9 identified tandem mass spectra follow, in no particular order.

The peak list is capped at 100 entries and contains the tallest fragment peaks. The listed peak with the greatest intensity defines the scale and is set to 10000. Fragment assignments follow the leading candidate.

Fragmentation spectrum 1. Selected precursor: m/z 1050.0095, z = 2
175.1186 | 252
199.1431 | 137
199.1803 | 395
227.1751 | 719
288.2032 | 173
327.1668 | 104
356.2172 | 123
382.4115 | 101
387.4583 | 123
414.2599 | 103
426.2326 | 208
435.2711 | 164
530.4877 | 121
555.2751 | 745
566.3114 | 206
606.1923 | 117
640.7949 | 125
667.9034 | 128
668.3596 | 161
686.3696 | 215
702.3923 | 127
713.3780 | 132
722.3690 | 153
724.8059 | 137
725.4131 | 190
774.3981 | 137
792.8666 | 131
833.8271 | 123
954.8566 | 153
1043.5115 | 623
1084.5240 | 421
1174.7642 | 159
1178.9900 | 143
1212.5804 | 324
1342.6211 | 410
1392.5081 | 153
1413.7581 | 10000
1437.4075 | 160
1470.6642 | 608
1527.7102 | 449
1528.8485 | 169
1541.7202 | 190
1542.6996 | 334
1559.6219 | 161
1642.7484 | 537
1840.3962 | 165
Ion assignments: 175.1186 [y1] | 288.2032 [y2] | 435.2711 [y3] | 566.3114 [y4] | 713.3780 [y5] | 1084.5240 [y8] | 1212.5804 [y9] | 1470.6642 [y11] | 1642.7484 [y13] | 227.1751 [b2] | 356.2172 [b3] | 199.1803 [a2]
ID: LLETTAEEQQQDFMFLR - high
Molecular formula: C92H143N23O31S
Intensity explained: 20%
Organism: Mus musculus
Neutral mass: 2098.004 Da

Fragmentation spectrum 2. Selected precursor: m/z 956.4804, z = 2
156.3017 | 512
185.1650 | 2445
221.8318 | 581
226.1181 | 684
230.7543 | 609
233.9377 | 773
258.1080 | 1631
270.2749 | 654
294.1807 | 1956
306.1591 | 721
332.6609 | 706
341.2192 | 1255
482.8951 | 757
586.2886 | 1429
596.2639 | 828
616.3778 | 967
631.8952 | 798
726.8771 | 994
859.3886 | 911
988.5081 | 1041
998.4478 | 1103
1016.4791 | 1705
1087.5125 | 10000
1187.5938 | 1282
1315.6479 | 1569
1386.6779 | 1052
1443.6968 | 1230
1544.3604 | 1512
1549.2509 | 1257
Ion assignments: 294.1807 [y2] | 586.2886 [y4] | 1016.4791 [y8] | 1087.5125 [y9] | 341.2192 [b3] | 185.1650 [a2] | 258.1080 [internal QE]
ID: LVQEGAQVAAMDLYEFK - fairly high
Molecular formula: C86H134N20O27S
Intensity explained: 50%
Neutral mass: 1910.946 Da

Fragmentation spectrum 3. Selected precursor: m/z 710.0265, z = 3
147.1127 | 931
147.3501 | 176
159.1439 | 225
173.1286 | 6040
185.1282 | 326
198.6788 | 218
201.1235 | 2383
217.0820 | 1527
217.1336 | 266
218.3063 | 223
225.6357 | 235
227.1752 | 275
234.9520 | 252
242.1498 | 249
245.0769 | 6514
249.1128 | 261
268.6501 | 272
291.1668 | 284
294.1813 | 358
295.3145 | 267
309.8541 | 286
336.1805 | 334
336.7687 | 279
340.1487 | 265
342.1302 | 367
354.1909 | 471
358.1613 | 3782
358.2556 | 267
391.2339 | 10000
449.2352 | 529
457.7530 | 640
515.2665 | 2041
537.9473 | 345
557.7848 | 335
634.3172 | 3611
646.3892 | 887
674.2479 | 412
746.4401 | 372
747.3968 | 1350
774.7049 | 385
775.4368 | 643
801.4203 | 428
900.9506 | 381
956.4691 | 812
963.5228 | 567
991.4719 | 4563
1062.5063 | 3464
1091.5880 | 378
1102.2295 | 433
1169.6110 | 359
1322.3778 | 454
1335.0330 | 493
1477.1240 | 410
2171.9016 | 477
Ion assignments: 147.1127 [y1] | 294.1813 [y2] | 391.2339 [y3] | 646.3892 [y6] | 775.4368 [y7] | 963.5228 [y9] | 1091.5880 [y10] | 201.1235 [b2] | 991.4719 [b19++] | 173.1286 [a2] | 185.1282 [internal AI] | 242.1498 [internal LQ]
ID: SLQNGTHTPTQSTEAAIPFK - fairly high
Molecular formula: C92H146N26O32
Intensity explained: 44%
Organism: Mus musculus
Neutral mass: 2127.058 Da

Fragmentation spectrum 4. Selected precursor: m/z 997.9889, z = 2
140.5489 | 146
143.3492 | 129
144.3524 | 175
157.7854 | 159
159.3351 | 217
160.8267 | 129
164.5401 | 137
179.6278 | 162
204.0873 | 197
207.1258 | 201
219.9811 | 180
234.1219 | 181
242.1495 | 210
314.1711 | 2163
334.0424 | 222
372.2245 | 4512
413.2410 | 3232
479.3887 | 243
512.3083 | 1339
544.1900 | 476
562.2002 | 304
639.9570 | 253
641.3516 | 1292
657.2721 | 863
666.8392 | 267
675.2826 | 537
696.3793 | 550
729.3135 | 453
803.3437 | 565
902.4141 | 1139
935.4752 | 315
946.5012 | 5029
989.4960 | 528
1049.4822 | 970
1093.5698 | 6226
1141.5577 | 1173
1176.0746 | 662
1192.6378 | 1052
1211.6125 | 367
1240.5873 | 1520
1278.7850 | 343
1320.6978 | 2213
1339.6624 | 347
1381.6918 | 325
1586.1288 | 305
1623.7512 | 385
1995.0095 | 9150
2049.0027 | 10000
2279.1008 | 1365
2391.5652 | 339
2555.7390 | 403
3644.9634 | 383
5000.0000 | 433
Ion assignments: 372.2245 [y3] | 946.5012 [y8] | 1093.5698 [y9] | 1192.6378 [y10] | 1320.6978 [y11] | 562.2002 [b5] | 675.2826 [b6] | 803.3437 [b7] | 902.4141 [b8] | 1049.4822 [b9] | 1623.7512 [b14] | 544.1900 [b5-H2O] | 657.2721 [b6-H2O]
ID: ETDTDIQVFPNYSIPQK - fairly high
Molecular formula: C89H135N21O31
Intensity explained: 38%
Organism: Mus musculus
Neutral mass: 1993.963 Da

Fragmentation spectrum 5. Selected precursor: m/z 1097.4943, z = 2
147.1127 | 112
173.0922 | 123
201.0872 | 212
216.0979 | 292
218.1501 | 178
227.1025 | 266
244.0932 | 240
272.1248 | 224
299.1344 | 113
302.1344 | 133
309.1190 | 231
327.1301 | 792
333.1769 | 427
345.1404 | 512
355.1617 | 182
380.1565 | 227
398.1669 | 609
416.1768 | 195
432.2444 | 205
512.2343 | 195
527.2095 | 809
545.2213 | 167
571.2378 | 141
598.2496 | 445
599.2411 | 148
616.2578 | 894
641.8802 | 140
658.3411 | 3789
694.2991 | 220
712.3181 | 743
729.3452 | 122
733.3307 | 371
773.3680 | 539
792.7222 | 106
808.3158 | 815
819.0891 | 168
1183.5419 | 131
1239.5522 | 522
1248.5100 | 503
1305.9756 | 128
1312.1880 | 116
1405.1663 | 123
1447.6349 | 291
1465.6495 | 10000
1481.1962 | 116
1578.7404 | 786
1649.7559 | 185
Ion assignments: 147.1127 [y1] | 218.1501 [y2] | 333.1769 [y3] | 432.2444 [y4] | 658.3411 [y6] | 773.3680 [y7] | 1239.5522 [y11] | 1465.6495 [y13] | 733.3307 [y13++] | 1578.7404 [y14] | 1649.7559 [y15] | 244.0932 [b2] | 345.1404 [b3] | 416.1768 [b4] | 545.2213 [b5] | 616.2578 [b6] | 729.3452 [b7] | 1447.6349 [y13-H2O] | 327.1301 [b3-H2O] | 398.1669 [b4-H2O] | 527.2095 [b5-H2O] | 598.2496 [b6-H2O] | 712.3181 [b7-NH3] | 216.0979 [a2] | 173.0922 [internal TA] | 201.0872 [internal AE] | 227.1025 [internal PE] | 272.1248 [internal AEA] | 302.1344 [internal TAE] | 512.2343 [internal PEVDA]
ID: ENTAEALPEGFFDDPEVDAK - high
Molecular formula: C96H140N22O37
Intensity explained: 87%
Neutral mass: 2192.974 Da

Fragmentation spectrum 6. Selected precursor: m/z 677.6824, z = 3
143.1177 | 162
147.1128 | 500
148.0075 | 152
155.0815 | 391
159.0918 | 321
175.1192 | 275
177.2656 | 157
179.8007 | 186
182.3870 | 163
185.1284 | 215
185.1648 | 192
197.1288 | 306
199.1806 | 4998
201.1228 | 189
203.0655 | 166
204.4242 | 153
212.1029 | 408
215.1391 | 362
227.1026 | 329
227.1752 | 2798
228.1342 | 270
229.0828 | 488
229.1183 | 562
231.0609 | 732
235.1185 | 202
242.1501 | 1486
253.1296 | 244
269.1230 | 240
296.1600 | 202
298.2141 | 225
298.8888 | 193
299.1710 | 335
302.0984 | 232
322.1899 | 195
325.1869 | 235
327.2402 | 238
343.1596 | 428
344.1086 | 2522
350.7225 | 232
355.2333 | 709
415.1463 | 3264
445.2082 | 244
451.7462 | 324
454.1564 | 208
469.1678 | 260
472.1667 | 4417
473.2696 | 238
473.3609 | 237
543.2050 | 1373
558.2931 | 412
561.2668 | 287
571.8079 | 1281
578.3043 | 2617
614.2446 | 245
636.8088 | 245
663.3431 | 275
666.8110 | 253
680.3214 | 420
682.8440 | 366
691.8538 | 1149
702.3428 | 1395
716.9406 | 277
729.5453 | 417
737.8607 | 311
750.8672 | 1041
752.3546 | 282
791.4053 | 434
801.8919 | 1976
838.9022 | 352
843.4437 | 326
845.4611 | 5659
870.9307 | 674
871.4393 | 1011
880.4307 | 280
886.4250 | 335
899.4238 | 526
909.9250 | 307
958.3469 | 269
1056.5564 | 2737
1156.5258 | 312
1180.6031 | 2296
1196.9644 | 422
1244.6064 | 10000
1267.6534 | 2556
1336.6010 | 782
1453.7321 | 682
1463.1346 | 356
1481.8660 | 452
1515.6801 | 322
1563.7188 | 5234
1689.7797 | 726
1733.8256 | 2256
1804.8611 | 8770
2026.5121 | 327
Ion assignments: 147.1128 [y1] | 473.2696 [y4] | 1244.6064 [y10] | 680.3214 [y11++] | 1563.7188 [y13] | 838.9022 [y14++] | 1733.8256 [y15] | 1804.8611 [y16] | 227.1752 [b2] | 298.2141 [b3] | 355.2333 [b4] | 228.1342 [y4-H2O++] | 1180.6031 [y10-CH4SO] | 199.1806 [a2] | 327.2402 [a4] | 242.1501 [internal LAG] | 299.1710 [internal AGLG]
ID: ILAGLGFDPEM(+15.99)QNRPTQK - fairly high
Molecular formula: C88H143N25O28S
Intensity explained: 43%
Organism: Mus musculus
Neutral mass: 2030.025 Da

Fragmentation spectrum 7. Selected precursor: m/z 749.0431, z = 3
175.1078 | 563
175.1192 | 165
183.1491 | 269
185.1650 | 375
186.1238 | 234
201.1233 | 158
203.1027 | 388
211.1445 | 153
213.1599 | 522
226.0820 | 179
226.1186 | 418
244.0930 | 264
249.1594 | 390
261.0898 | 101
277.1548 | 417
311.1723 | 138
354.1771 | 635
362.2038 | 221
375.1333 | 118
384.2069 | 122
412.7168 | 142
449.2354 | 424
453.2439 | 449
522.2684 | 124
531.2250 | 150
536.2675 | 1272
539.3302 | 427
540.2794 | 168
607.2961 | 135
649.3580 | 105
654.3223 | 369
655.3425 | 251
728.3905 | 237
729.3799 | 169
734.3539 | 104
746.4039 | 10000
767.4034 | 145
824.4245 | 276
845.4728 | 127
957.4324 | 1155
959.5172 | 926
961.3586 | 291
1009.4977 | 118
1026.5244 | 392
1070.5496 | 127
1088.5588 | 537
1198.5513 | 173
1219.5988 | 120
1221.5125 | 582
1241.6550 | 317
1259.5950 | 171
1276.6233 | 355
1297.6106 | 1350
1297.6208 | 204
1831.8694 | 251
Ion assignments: 362.2038 [y3] | 449.2354 [y4] | 536.2675 [y5] | 649.3580 [y6] | 746.4039 [y7] | 845.4728 [y8] | 959.5172 [y9] | 1088.5588 [y10] | 1219.5988 [y11] | 1276.6233 [y12] | 203.1027 [b2] | 655.3425 [b7] | 1026.5244 [b11] | 728.3905 [y7-H2O] | 729.3799 [y7-NH3] | 1070.5496 [y10-H2O] | 1259.5950 [y12-NH3] | 1009.4977 [b11-NH3] | 175.1078 [a2] | 183.1491 [internal PL-CO] | 201.1233 [internal LS] | 211.1445 [internal PL] | 226.0820 [internal EN-H2O] | 226.1186 [internal PGA] | 244.0930 [internal EN] | 261.0898 [internal ME] | 311.1723 [internal NVP] | 354.1771 [internal PGAQ] | 375.1333 [internal MEN] | 453.2439 [internal PGAQV] | 540.2794 [internal PGAQVS]
ID: TTPGAQVSNLGMENVPLSSTNK - high
Molecular formula: C93H157N27O35S
Intensity explained: 70%
Organism: Mus musculus
Neutral mass: 2244.107 Da

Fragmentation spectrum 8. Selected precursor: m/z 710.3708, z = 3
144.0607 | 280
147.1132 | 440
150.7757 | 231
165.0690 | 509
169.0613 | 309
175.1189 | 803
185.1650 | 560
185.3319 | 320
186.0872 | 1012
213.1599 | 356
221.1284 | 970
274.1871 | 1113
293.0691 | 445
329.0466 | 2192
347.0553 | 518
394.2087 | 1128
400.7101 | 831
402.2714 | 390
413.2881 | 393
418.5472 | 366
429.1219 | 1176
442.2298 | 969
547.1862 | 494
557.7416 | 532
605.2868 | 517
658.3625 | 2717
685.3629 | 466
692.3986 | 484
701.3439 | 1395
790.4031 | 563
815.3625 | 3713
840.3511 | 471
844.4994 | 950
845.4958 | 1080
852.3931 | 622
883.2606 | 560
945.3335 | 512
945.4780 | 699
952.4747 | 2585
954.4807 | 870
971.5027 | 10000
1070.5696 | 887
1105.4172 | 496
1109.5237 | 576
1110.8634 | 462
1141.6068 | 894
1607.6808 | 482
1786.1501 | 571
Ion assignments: 175.1189 [y1] | 274.1871 [y2] | 658.3625 [y6] | 971.5027 [y9] | 1070.5696 [y10] | 1141.6068 [y11] | 701.3439 [b7] | 954.4807 [y9-NH3]
ID: QETAASLVTSAVGQQNGNVVR - fairly high
Molecular formula: C87H149N29O33
Intensity explained: 38%
Organism: Mus musculus
Neutral mass: 2128.091 Da

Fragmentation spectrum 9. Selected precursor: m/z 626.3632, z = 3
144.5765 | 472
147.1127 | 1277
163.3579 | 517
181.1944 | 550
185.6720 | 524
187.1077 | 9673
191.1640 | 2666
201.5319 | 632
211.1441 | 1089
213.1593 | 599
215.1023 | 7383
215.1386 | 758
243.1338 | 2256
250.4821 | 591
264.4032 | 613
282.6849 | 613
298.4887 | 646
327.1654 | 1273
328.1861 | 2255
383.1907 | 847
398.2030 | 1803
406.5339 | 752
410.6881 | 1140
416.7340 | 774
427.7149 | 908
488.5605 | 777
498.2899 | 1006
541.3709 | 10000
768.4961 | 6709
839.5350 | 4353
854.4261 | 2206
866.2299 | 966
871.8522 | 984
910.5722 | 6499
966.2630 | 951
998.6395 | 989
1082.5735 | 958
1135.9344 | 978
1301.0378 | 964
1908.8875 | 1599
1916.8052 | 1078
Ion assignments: 147.1127 [y1] | 541.3709 [y5] | 768.4961 [y8] | 839.5350 [y9] | 910.5722 [y10] | 215.1023 [b2] | 328.1861 [b3] | 854.4261 [b8] | 187.1077 [a2] | 211.1441 [internal PI] | 213.1593 [internal VL] | 215.1386 [internal LE-CO] | 243.1338 [internal LE] | 327.1654 [internal PTQ] | 398.2030 [internal PTQA]
ID: DVLEPTQALAAGAVPILAK - fairly high
Molecular formula: C85H145N21O26
Intensity explained: 71%
Organism: Mus musculus
Neutral mass: 1876.068 Da

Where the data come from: Sample organism: Mus musculus. The protein sample was treated with trypsin for digestion. Source instrument: Q Exactive HF. These are deconvoluted peaks, so an ion of higher charge, the precursor included, can appear at its 1+ m/z.